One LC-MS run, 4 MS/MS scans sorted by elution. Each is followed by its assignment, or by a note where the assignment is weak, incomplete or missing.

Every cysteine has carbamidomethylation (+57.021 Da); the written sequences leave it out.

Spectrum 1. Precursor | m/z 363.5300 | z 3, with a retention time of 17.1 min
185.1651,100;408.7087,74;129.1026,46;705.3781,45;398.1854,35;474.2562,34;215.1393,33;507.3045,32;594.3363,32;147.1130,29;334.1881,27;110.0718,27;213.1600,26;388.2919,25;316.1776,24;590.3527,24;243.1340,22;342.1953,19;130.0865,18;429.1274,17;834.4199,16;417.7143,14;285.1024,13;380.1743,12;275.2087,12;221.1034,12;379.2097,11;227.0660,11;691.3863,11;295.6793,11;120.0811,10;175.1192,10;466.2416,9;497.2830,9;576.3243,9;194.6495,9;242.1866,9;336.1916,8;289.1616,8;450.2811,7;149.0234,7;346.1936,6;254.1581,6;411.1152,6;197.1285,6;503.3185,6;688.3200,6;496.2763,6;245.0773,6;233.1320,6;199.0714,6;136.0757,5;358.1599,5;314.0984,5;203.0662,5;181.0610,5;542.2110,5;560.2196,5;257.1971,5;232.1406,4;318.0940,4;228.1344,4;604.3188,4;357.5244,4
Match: (ac)-VLEDSDLKK, strong, 90%
Assigned peaks:
  147.1130 y1
  275.2087 y2
  388.2919 y3
  194.6495 y3(2+)
  503.3185 y4
  590.3527 y5
  295.6793 y5(2+)
  705.3781 y6
  834.4199 y7
  417.7143 y7(2+)
  474.2562 y8(2+)
  129.1026 y1-18
  130.0865 y1-17
  257.1971 y2-18
  408.7087 y7-18(2+)
  318.0940 internal DSD
  358.1599 internal LED

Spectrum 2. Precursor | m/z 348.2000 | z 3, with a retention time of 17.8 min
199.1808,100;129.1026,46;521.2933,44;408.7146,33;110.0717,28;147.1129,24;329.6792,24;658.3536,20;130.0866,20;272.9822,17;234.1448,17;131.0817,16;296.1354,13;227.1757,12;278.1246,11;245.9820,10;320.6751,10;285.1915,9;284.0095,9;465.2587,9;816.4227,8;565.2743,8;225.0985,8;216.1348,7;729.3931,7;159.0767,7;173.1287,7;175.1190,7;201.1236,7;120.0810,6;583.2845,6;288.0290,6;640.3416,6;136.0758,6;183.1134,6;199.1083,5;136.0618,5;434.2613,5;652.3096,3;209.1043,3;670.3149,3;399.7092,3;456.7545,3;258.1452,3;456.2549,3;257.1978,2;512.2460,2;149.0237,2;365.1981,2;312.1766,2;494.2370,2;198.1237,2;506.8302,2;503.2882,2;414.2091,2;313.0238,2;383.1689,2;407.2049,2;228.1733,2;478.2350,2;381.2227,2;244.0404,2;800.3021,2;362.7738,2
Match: LISAHSSLSK, strong, 90%
Assigned peaks:
  147.1129 y1
  234.1448 y2
  434.2613 y4
  521.2933 y5
  658.3536 y6
  329.6792 y6(2+)
  729.3931 y7
  365.1981 y7(2+)
  816.4227 y8
  408.7146 y8(2+)
  465.2587 y9(2+)
  227.1757 b2
  129.1026 y1-18
  130.0866 y1-17
  216.1348 y2-18
  503.2882 y5-18
  640.3416 y6-18
  320.6751 y6-18(2+)
  399.7092 y8-18(2+)
  456.2549 y9-18(2+)
  199.1808 a2
  131.0817 internal SA-28
  159.0767 internal SA
  173.1287 internal IS-28
  183.1134 internal IS-18
  201.1236 internal IS
  209.1043 internal AH
  225.0985 internal HS
  278.1246 internal SAH-18
  296.1354 internal SAH
  383.1689 internal SAHS
  110.0717 immonium H
  456.7545 y9-18(2+) 13C

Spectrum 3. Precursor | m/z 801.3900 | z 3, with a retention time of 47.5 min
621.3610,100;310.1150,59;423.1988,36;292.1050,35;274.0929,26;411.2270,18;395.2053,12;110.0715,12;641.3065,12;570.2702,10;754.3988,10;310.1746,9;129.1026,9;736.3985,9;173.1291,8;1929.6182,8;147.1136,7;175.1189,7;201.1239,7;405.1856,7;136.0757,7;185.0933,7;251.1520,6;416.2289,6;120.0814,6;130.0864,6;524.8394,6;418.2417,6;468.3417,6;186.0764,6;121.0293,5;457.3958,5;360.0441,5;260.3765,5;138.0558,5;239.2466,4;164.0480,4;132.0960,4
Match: GDHLFALLSSETHQ(deam)EDPITYK, strong, 90%; alternatively GDHLFALLSSETHQEDPITYK isolated at M+1, very weak, 10%
A deamidated peptide is hard to tell from a heavier isotope of the unmodified one.
Assigned peaks (first sequence):
  147.1136 y1
  310.1746 y2
  411.2270 y3
  621.3610 y5
  736.3985 y6
  310.1150 b3
  423.1988 b4
  570.2702 b5
  641.3065 b6
  754.3988 b7
  129.1026 y1-18
  130.0864 y1-17
  292.1050 b3-18
  405.1856 b4-18
  395.2053 a4
  173.1291 internal LS-28
  201.1239 internal LS
  251.1520 internal HL
  110.0715 immonium H
  120.0814 immonium F
  136.0757 immonium Y

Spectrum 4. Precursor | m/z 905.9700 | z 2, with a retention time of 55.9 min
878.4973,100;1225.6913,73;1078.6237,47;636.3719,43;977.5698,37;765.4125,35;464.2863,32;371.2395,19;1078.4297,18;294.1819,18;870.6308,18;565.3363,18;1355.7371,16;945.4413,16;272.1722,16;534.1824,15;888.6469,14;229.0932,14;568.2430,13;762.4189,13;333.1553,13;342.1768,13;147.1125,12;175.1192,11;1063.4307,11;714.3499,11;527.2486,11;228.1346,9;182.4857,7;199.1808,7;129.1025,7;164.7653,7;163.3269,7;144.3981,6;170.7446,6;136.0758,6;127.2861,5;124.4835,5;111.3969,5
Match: LNNNEFTVLEATGIFK isolated at M+1, weak, 45%; alternatively LNNN(deam)EFTVLEATGIFK, weak, 40%; alternatively another sequence or form, very weak, 15%
A deamidated peptide is hard to tell from a heavier isotope of the unmodified one.
Assigned peaks (first sequence):
  147.1125 y1
  294.1819 y2
  464.2863 y4
  565.3363 y5
  636.3719 y6
  765.4125 y7
  878.4973 y8
  977.5698 y9
  1078.6237 y10
  1225.6913 y11
  228.1346 b2
  342.1768 b3
  129.1025 y1-18
  568.2430 b5-17
  229.0932 internal NN

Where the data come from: Organism of origin: Homo sapiens. The proteins had been digested by trypsin. Peptide fragmentation: HCD.